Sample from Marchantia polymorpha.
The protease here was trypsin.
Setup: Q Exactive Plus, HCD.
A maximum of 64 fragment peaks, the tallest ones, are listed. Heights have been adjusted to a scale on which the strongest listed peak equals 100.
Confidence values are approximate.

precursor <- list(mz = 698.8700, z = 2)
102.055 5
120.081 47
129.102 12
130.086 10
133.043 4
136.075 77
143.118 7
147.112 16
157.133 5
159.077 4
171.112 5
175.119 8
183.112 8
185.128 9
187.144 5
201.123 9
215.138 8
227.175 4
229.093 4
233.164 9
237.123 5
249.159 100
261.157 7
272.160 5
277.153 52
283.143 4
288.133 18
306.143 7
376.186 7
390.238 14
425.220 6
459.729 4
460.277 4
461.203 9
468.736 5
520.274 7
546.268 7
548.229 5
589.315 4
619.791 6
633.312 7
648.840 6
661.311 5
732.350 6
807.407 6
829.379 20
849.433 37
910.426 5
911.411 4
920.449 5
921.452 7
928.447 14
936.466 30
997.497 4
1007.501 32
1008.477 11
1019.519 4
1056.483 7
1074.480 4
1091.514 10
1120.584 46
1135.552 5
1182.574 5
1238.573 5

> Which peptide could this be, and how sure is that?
{"YILASPYEAIEK": 0.99}

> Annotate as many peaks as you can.
a2: 249.16
imm. Y: 136.08
b2: 277.15
y10: 1120.58
y7: 849.43
y9: 1007.50
y8: 936.47
y1: 147.11
b3: 390.24
y1-H2O: 129.10
y1-NH3: 130.09
internal LA: 185.13
internal PYEA: 461.20
y7++: 425.22
internal LA-CO: 157.13
internal LAS: 272.16
imm. E: 102.06
y8++: 468.74
y4: 460.28
internal IL: 227.18
y8-H2O++: 459.73
y5: 589.32
internal AS: 159.08

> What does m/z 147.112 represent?
m/z 147.112 represents y1, namely the last residue (K), charge 1+.

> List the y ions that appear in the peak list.
y1, y4, y5, y7, y8, y9 and y10.